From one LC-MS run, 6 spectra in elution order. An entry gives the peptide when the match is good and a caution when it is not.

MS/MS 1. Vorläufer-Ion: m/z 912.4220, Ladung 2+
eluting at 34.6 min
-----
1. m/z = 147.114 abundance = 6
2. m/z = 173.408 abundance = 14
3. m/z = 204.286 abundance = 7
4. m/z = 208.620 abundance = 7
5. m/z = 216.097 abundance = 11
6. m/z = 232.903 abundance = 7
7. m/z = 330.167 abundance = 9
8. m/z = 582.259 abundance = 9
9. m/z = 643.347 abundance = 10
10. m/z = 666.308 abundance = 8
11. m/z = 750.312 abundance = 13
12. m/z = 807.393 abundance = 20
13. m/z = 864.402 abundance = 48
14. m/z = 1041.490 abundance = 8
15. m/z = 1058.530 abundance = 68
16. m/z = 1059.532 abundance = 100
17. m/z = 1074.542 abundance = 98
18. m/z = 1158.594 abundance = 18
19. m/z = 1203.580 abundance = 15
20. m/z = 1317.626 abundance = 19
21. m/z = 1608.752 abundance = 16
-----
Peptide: SQSGFNEPIGP[+15.9949]GFWER 25%; or SQSGFNEPIGPGFW[+15.9949]ER 10%; or none of these 65%
The fragments leave the site open.
Peak labels for the leading candidate:
-----
1. m/z = 147.114 abundance = 6 label = ?
2. m/z = 173.408 abundance = 14 label = ?
3. m/z = 204.286 abundance = 7 label = ?
4. m/z = 208.620 abundance = 7 label = ?
5. m/z = 216.097 abundance = 11 label = b2
6. m/z = 232.903 abundance = 7 label = ?
7. m/z = 330.167 abundance = 9 label = ?
8. m/z = 582.259 abundance = 9 label = ?
9. m/z = 643.347 abundance = 10 label = ?
10. m/z = 666.308 abundance = 8 label = ?
11. m/z = 750.312 abundance = 13 label = b7
12. m/z = 807.393 abundance = 20 label = y6
13. m/z = 864.402 abundance = 48 label = y7
14. m/z = 1041.490 abundance = 8 label = ?
15. m/z = 1058.530 abundance = 68 label = ?
16. m/z = 1059.532 abundance = 100 label = ?
17. m/z = 1074.542 abundance = 98 label = y9
18. m/z = 1158.594 abundance = 18 label = ?
19. m/z = 1203.580 abundance = 15 label = y10
20. m/z = 1317.626 abundance = 19 label = y11
21. m/z = 1608.752 abundance = 16 label = y14
-----

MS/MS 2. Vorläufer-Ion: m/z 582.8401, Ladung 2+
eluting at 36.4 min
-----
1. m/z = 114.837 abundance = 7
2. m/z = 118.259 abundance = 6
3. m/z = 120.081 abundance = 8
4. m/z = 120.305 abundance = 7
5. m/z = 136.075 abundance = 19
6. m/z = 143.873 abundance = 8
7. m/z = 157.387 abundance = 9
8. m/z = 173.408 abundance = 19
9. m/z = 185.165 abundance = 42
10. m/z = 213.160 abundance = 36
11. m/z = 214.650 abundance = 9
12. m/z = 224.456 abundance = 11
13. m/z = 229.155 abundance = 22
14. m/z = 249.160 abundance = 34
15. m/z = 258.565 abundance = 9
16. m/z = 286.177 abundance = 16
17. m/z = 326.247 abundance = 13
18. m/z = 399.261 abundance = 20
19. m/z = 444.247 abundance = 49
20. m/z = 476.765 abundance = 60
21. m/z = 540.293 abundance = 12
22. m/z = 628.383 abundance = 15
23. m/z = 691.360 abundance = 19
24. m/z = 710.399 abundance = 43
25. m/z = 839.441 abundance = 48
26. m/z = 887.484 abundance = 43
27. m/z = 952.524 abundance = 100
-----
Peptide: IVLEGLEHVR 80%; or none of these 20%
Peak labels:
-----
1. m/z = 114.837 abundance = 7 label = ?
2. m/z = 118.259 abundance = 6 label = ?
3. m/z = 120.081 abundance = 8 label = ?
4. m/z = 120.305 abundance = 7 label = ?
5. m/z = 136.075 abundance = 19 label = ?
6. m/z = 143.873 abundance = 8 label = ?
7. m/z = 157.387 abundance = 9 label = ?
8. m/z = 173.408 abundance = 19 label = ?
9. m/z = 185.165 abundance = 42 label = a2
10. m/z = 213.160 abundance = 36 label = b2
11. m/z = 214.650 abundance = 9 label = ?
12. m/z = 224.456 abundance = 11 label = ?
13. m/z = 229.155 abundance = 22 label = ?
14. m/z = 249.160 abundance = 34 label = ?
15. m/z = 258.565 abundance = 9 label = ?
16. m/z = 286.177 abundance = 16 label = ?
17. m/z = 326.247 abundance = 13 label = b3
18. m/z = 399.261 abundance = 20 label = ?
19. m/z = 444.247 abundance = 49 label = ?
20. m/z = 476.765 abundance = 60 label = y8^2
21. m/z = 540.293 abundance = 12 label = y4
22. m/z = 628.383 abundance = 15 label = ?
23. m/z = 691.360 abundance = 19 label = ?
24. m/z = 710.399 abundance = 43 label = y6
25. m/z = 839.441 abundance = 48 label = y7
26. m/z = 887.484 abundance = 43 label = ?
27. m/z = 952.524 abundance = 100 label = y8
-----

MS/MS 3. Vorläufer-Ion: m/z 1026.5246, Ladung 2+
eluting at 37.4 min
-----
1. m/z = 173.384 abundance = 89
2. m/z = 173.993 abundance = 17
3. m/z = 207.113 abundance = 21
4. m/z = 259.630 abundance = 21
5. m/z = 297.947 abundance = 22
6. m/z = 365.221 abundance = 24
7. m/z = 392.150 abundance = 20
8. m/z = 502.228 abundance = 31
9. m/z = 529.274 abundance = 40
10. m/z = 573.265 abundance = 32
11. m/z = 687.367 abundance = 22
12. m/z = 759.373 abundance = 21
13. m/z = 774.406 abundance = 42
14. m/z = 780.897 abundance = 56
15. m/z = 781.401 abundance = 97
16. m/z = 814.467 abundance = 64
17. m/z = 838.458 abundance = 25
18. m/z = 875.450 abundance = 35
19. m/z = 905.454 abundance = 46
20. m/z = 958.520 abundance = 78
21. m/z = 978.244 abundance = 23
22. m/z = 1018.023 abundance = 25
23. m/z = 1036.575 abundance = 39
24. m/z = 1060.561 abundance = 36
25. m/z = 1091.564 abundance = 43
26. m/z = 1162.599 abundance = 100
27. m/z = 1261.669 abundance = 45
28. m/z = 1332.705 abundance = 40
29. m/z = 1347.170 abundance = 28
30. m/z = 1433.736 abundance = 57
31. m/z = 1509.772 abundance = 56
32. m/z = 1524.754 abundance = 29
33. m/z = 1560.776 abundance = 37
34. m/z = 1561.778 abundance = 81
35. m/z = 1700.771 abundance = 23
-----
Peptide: ISGPTYTAVASVMSQQGGVAK 90%
Mods: none; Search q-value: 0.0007
Peak labels:
-----
1. m/z = 173.384 abundance = 89 label = ?
2. m/z = 173.993 abundance = 17 label = ?
3. m/z = 207.113 abundance = 21 label = ?
4. m/z = 259.630 abundance = 21 label = ?
5. m/z = 297.947 abundance = 22 label = ?
6. m/z = 365.221 abundance = 24 label = ?
7. m/z = 392.150 abundance = 20 label = ?
8. m/z = 502.228 abundance = 31 label = ?
9. m/z = 529.274 abundance = 40 label = ?
10. m/z = 573.265 abundance = 32 label = ?
11. m/z = 687.367 abundance = 22 label = y7
12. m/z = 759.373 abundance = 21 label = ?
13. m/z = 774.406 abundance = 42 label = y8
14. m/z = 780.897 abundance = 56 label = ?
15. m/z = 781.401 abundance = 97 label = ?
16. m/z = 814.467 abundance = 64 label = ?
17. m/z = 838.458 abundance = 25 label = ?
18. m/z = 875.450 abundance = 35 label = ?
19. m/z = 905.454 abundance = 46 label = y9
20. m/z = 958.520 abundance = 78 label = ?
21. m/z = 978.244 abundance = 23 label = ?
22. m/z = 1018.023 abundance = 25 label = p-NH3^2
23. m/z = 1036.575 abundance = 39 label = ?
24. m/z = 1060.561 abundance = 36 label = ?
25. m/z = 1091.564 abundance = 43 label = y11
26. m/z = 1162.599 abundance = 100 label = y12
27. m/z = 1261.669 abundance = 45 label = y13
28. m/z = 1332.705 abundance = 40 label = y14
29. m/z = 1347.170 abundance = 28 label = ?
30. m/z = 1433.736 abundance = 57 label = y15
31. m/z = 1509.772 abundance = 56 label = ?
32. m/z = 1524.754 abundance = 29 label = ?
33. m/z = 1560.776 abundance = 37 label = ?
34. m/z = 1561.778 abundance = 81 label = ?
35. m/z = 1700.771 abundance = 23 label = ?
-----

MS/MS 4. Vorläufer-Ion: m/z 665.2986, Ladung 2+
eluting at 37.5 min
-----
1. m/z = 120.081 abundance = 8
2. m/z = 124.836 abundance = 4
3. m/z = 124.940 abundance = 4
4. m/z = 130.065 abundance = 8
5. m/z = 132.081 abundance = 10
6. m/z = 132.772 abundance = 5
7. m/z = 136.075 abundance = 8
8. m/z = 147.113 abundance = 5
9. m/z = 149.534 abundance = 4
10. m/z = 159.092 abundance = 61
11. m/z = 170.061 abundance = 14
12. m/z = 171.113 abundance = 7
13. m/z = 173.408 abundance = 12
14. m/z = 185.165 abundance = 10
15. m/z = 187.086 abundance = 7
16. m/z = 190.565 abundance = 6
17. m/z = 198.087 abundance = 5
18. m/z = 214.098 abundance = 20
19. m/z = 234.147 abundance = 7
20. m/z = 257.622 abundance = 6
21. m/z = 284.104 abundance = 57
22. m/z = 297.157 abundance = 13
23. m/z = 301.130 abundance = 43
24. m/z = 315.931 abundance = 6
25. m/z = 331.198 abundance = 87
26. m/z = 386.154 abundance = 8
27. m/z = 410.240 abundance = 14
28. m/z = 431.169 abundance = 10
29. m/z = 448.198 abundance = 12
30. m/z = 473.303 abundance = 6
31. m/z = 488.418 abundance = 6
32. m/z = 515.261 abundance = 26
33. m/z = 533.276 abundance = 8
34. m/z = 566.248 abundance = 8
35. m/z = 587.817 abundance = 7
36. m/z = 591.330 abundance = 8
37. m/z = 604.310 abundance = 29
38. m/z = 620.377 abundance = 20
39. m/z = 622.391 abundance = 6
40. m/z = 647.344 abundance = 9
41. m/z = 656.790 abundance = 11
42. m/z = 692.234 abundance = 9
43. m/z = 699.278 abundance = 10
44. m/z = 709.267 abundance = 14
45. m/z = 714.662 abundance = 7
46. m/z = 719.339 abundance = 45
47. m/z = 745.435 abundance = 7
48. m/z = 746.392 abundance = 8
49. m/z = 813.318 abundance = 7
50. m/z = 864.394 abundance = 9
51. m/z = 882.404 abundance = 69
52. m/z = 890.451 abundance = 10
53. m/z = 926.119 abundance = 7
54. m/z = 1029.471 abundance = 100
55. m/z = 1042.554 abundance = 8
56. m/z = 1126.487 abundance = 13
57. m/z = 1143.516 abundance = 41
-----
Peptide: WNFYDAW[+15.9949]PSK 75%; or none of these 25%
Peak labels:
-----
1. m/z = 120.081 abundance = 8 label = immonium F
2. m/z = 124.836 abundance = 4 label = ?
3. m/z = 124.940 abundance = 4 label = ?
4. m/z = 130.065 abundance = 8 label = ?
5. m/z = 132.081 abundance = 10 label = ?
6. m/z = 132.772 abundance = 5 label = ?
7. m/z = 136.075 abundance = 8 label = immonium Y
8. m/z = 147.113 abundance = 5 label = y1
9. m/z = 149.534 abundance = 4 label = ?
10. m/z = 159.092 abundance = 61 label = immonium W
11. m/z = 170.061 abundance = 14 label = ?
12. m/z = 171.113 abundance = 7 label = ?
13. m/z = 173.408 abundance = 12 label = ?
14. m/z = 185.165 abundance = 10 label = ?
15. m/z = 187.086 abundance = 7 label = ?
16. m/z = 190.565 abundance = 6 label = ?
17. m/z = 198.087 abundance = 5 label = ?
18. m/z = 214.098 abundance = 20 label = ?
19. m/z = 234.147 abundance = 7 label = y2
20. m/z = 257.622 abundance = 6 label = ?
21. m/z = 284.104 abundance = 57 label = b2-NH3
22. m/z = 297.157 abundance = 13 label = ?
23. m/z = 301.130 abundance = 43 label = b2
24. m/z = 315.931 abundance = 6 label = ?
25. m/z = 331.198 abundance = 87 label = y3
26. m/z = 386.154 abundance = 8 label = ?
27. m/z = 410.240 abundance = 14 label = ?
28. m/z = 431.169 abundance = 10 label = b3-NH3
29. m/z = 448.198 abundance = 12 label = b3
30. m/z = 473.303 abundance = 6 label = ?
31. m/z = 488.418 abundance = 6 label = ?
32. m/z = 515.261 abundance = 26 label = y4-H2O
33. m/z = 533.276 abundance = 8 label = y4
34. m/z = 566.248 abundance = 8 label = ?
35. m/z = 587.817 abundance = 7 label = ?
36. m/z = 591.330 abundance = 8 label = ?
37. m/z = 604.310 abundance = 29 label = y5
38. m/z = 620.377 abundance = 20 label = ?
39. m/z = 622.391 abundance = 6 label = ?
40. m/z = 647.344 abundance = 9 label = ?
41. m/z = 656.790 abundance = 11 label = p-NH3^2
42. m/z = 692.234 abundance = 9 label = ?
43. m/z = 699.278 abundance = 10 label = ?
44. m/z = 709.267 abundance = 14 label = b5-NH3
45. m/z = 714.662 abundance = 7 label = ?
46. m/z = 719.339 abundance = 45 label = y6
47. m/z = 745.435 abundance = 7 label = ?
48. m/z = 746.392 abundance = 8 label = ?
49. m/z = 813.318 abundance = 7 label = ?
50. m/z = 864.394 abundance = 9 label = y7-H2O
51. m/z = 882.404 abundance = 69 label = y7
52. m/z = 890.451 abundance = 10 label = ?
53. m/z = 926.119 abundance = 7 label = ?
54. m/z = 1029.471 abundance = 100 label = y8
55. m/z = 1042.554 abundance = 8 label = ?
56. m/z = 1126.487 abundance = 13 label = y9-NH3
57. m/z = 1143.516 abundance = 41 label = y9
-----

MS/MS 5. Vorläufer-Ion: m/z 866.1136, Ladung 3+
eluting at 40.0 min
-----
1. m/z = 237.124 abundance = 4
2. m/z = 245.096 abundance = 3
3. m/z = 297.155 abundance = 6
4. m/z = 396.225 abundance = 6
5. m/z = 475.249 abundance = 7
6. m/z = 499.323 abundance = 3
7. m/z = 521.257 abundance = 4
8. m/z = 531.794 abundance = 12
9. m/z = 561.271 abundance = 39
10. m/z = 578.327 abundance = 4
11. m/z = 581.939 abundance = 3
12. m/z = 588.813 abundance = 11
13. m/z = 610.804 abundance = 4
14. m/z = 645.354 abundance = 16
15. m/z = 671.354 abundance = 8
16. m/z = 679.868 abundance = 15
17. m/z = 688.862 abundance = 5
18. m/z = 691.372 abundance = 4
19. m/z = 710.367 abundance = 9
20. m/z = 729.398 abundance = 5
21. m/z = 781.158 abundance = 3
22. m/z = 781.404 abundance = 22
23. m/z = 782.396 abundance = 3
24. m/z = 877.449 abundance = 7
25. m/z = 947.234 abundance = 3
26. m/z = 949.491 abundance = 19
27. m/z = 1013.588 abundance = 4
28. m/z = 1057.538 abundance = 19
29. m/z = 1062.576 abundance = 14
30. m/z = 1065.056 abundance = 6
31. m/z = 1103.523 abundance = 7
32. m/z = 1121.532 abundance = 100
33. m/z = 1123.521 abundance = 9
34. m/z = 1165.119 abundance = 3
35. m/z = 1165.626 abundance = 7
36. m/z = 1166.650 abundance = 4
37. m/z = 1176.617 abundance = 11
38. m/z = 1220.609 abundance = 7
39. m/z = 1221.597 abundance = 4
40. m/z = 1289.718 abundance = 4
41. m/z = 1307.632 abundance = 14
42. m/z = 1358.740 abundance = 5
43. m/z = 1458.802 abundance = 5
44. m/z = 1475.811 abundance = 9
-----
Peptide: GIAHTMVAPALNLSVPM[+15.9949]WGLSGTEK 85%; or none of these 15%
Mods: oxidation on M17; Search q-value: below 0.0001
Peak labels:
-----
1. m/z = 237.124 abundance = 4 label = ?
2. m/z = 245.096 abundance = 3 label = PM[+15.9949] internal
3. m/z = 297.155 abundance = 6 label = ?
4. m/z = 396.225 abundance = 6 label = PALN internal
5. m/z = 475.249 abundance = 7 label = b10^2
6. m/z = 499.323 abundance = 3 label = ?
7. m/z = 521.257 abundance = 4 label = y5
8. m/z = 531.794 abundance = 12 label = b11^2
9. m/z = 561.271 abundance = 39 label = y10^2
10. m/z = 578.327 abundance = 4 label = ?
11. m/z = 581.939 abundance = 3 label = ?
12. m/z = 588.813 abundance = 11 label = b12^2
13. m/z = 610.804 abundance = 4 label = y11^2
14. m/z = 645.354 abundance = 16 label = b13^2
15. m/z = 671.354 abundance = 8 label = ?
16. m/z = 679.868 abundance = 15 label = b14-H2O^2
17. m/z = 688.862 abundance = 5 label = b14^2
18. m/z = 691.372 abundance = 4 label = y7
19. m/z = 710.367 abundance = 9 label = b7
20. m/z = 729.398 abundance = 5 label = b15-H2O^2
21. m/z = 781.158 abundance = 3 label = ?
22. m/z = 781.404 abundance = 22 label = b8
23. m/z = 782.396 abundance = 3 label = ?
24. m/z = 877.449 abundance = 7 label = y8
25. m/z = 947.234 abundance = 3 label = ?
26. m/z = 949.491 abundance = 19 label = b10
27. m/z = 1013.588 abundance = 4 label = ?
28. m/z = 1057.538 abundance = 19 label = y10-CH4SO
29. m/z = 1062.576 abundance = 14 label = b11
30. m/z = 1065.056 abundance = 6 label = ?
31. m/z = 1103.523 abundance = 7 label = y10-H2O
32. m/z = 1121.532 abundance = 100 label = y10
33. m/z = 1123.521 abundance = 9 label = ?
34. m/z = 1165.119 abundance = 3 label = ?
35. m/z = 1165.626 abundance = 7 label = ?
36. m/z = 1166.650 abundance = 4 label = ?
37. m/z = 1176.617 abundance = 11 label = b12
38. m/z = 1220.609 abundance = 7 label = y11
39. m/z = 1221.597 abundance = 4 label = ?
40. m/z = 1289.718 abundance = 4 label = b13
41. m/z = 1307.632 abundance = 14 label = y12
42. m/z = 1358.740 abundance = 5 label = b14-H2O
43. m/z = 1458.802 abundance = 5 label = ?
44. m/z = 1475.811 abundance = 9 label = b15
-----

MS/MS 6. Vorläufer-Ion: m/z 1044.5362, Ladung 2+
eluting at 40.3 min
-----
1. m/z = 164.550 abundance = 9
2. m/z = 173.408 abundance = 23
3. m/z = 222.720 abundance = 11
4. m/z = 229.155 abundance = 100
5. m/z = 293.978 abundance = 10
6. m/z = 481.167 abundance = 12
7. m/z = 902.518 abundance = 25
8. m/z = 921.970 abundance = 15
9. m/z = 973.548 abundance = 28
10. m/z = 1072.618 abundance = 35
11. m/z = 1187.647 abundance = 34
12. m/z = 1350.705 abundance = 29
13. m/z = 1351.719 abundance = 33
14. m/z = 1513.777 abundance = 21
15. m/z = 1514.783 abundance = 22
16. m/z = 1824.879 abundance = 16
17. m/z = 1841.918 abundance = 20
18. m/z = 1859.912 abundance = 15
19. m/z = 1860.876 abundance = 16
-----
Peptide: AAPALVEHLAVDYYGSTTPL 90%
Mods: none; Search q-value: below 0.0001
Peak labels:
-----
1. m/z = 164.550 abundance = 9 label = ?
2. m/z = 173.408 abundance = 23 label = ?
3. m/z = 222.720 abundance = 11 label = ?
4. m/z = 229.155 abundance = 100 label = y2
5. m/z = 293.978 abundance = 10 label = ?
6. m/z = 481.167 abundance = 12 label = ?
7. m/z = 902.518 abundance = 25 label = b9
8. m/z = 921.970 abundance = 15 label = ?
9. m/z = 973.548 abundance = 28 label = b10
10. m/z = 1072.618 abundance = 35 label = b11
11. m/z = 1187.647 abundance = 34 label = b12
12. m/z = 1350.705 abundance = 29 label = b13
13. m/z = 1351.719 abundance = 33 label = b13 13C
14. m/z = 1513.777 abundance = 21 label = b14
15. m/z = 1514.783 abundance = 22 label = b14 13C
16. m/z = 1824.879 abundance = 16 label = ?
17. m/z = 1841.918 abundance = 20 label = b18-H2O
18. m/z = 1859.912 abundance = 15 label = b18
19. m/z = 1860.876 abundance = 16 label = ?
-----

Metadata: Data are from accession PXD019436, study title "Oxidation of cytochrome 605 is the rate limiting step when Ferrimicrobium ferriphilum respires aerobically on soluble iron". Source species: Ferrimicrobium acidiphilum DSM 19497. The sample: strain: DSM 19497; material: cells. Digested with trypsin. The measurements used Orbitrap Fusion as the mass spectrometer and HCD for fragmentation.